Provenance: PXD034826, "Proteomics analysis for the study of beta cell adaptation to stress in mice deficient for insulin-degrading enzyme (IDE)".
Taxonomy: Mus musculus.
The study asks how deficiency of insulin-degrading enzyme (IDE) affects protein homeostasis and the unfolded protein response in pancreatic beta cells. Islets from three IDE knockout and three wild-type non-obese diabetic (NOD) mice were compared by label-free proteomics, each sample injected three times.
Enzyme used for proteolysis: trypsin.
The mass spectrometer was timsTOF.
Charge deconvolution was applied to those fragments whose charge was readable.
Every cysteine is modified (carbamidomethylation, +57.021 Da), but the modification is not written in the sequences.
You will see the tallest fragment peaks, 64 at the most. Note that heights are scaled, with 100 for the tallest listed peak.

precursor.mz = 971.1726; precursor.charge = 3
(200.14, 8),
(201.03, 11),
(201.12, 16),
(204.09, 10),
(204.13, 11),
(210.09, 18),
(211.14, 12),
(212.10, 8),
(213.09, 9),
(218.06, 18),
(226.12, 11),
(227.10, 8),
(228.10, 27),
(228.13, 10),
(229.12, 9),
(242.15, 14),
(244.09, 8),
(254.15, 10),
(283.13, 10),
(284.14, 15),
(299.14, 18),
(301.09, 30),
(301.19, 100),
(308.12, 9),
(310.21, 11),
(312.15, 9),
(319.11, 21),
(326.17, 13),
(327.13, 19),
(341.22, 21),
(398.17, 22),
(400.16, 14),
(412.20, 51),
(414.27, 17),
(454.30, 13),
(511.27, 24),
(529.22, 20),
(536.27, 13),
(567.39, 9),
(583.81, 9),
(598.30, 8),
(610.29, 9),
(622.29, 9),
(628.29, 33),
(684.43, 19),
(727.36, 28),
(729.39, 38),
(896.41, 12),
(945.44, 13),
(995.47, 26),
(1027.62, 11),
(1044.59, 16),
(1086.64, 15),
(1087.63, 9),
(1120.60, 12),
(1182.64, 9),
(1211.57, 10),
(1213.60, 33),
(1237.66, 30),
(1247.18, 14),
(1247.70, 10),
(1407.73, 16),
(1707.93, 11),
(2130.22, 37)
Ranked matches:
* GCTVESFPLVIAGEHNIPWLLYLPGK isolated at M+1 (75%)
Observed mass: 2910.496 Da (M+1 peak)
Labelled peaks:
204.13 y2
301.19 y3
414.27 y4
1086.64 y9
1707.93 y15
2130.22 y19
1182.64 y21++
1247.18 y22++
218.06 b2
319.11 b3
301.09 b3-H2O
400.16 b4-H2O
242.15 int(IAG)
310.21 int(PLV)
341.22 int(VIAG)
511.27 int(NIPW)